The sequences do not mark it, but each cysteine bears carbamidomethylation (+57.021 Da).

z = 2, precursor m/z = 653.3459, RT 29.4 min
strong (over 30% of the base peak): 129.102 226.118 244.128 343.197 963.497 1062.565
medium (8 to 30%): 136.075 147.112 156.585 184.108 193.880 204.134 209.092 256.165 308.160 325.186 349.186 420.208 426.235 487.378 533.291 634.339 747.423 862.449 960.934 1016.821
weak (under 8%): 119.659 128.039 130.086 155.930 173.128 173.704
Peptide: DKVTDLTLSEGK
Probability correct: 0.99
Chemical formula: C55H96N14O22
Mass error: -3.9 ppm
Explained intensity: 79%
Protein match: Hypothetical lipoprotein (Fjoh_0405, A5FMX3)
Location: 85-96
Protein's organism: Flavobacterium johnsoniae
Measured neutral mass: 1304.677 Da
Specificity: one end was not made by the enzyme
Order taken from the database: D1-K2, S9-E10
Peak annotations: {"y1-H2O": 129.102, "y1-NH3": 130.086, "y1": 147.112, "y2": 204.134, "b2-H2O": 226.118, "b2": 244.128, "b3-H2O": 325.186, "b3": 343.197, "y4": 420.208, "b4-H2O": 426.235, "y5": 533.291, "y6": 634.339, "y7": 747.423, "y8": 862.449, "y9": 963.497, "y10": 1062.565}

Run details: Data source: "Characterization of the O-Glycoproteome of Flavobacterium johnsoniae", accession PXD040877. Material from Flavobacterium johnsoniae UW101 was analysed. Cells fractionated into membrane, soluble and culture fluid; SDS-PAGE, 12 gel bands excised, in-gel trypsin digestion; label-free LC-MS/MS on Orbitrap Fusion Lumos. Sample details: strain: UW101; extract: SDS-PAGE gel bands, trypsin digest. The peptides come from proteins digested with trypsin. Instrument | Orbitrap Fusion Lumos.